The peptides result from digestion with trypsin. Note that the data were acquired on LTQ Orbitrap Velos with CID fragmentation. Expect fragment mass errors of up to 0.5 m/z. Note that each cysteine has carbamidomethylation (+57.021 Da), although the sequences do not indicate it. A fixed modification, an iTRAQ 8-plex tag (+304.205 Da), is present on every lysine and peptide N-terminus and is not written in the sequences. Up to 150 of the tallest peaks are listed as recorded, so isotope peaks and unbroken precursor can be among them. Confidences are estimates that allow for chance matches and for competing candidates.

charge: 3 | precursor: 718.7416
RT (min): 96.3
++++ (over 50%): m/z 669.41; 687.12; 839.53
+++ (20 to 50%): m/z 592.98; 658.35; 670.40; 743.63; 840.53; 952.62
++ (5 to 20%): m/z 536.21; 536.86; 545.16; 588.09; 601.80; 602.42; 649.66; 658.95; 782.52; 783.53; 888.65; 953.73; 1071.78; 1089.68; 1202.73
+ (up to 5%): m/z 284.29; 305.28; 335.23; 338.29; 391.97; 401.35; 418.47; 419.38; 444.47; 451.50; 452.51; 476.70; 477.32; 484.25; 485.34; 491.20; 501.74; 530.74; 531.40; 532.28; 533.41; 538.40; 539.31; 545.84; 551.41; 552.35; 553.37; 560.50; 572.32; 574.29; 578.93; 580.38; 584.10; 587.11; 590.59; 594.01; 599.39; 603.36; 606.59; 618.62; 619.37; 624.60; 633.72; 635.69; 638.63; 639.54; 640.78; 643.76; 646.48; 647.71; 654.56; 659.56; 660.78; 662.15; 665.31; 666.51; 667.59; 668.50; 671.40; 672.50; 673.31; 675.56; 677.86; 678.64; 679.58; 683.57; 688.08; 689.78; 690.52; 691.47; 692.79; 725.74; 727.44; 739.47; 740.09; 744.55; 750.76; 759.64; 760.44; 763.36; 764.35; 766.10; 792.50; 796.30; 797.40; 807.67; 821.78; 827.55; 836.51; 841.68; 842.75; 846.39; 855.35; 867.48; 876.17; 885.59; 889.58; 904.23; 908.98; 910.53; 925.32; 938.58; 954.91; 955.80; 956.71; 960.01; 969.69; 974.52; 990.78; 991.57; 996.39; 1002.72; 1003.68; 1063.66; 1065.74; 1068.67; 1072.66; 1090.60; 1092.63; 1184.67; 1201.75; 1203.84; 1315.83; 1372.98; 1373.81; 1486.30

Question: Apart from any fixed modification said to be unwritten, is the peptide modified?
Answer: None to report.

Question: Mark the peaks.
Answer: y5 at 669.41, y7 at 839.53, b10++ at 687.12, b8-H2O++ at 592.98, b11++ at 743.63, y5 isotope at 670.40, y7 isotope at 840.53, b9++ at 658.35, y8 at 952.62, b8++ at 601.80, y6 at 782.52, b8 at 1202.73, b7-H2O at 1071.78, b7 at 1089.68, y8 isotope at 953.73, y6 isotope at 783.53, b9-H2O++ at 649.66, b5 at 888.65, b8 isotope at 1203.84, b7 isotope at 1090.60, b2 at 531.40, b1 at 418.47, y3 at 485.34, b4 at 759.64, b6 at 1002.72, b10 at 1372.98, b3 at 646.48, y8++ at 476.70, y4 at 572.32, y5++ at 335.23, b10 isotope at 1373.81, b5 isotope at 889.58, b1 isotope at 419.38, b6 isotope at 1003.68, b2 isotope at 532.28

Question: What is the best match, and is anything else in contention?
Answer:
1. LLDLENSLLGLPSFYR (confidence 99%)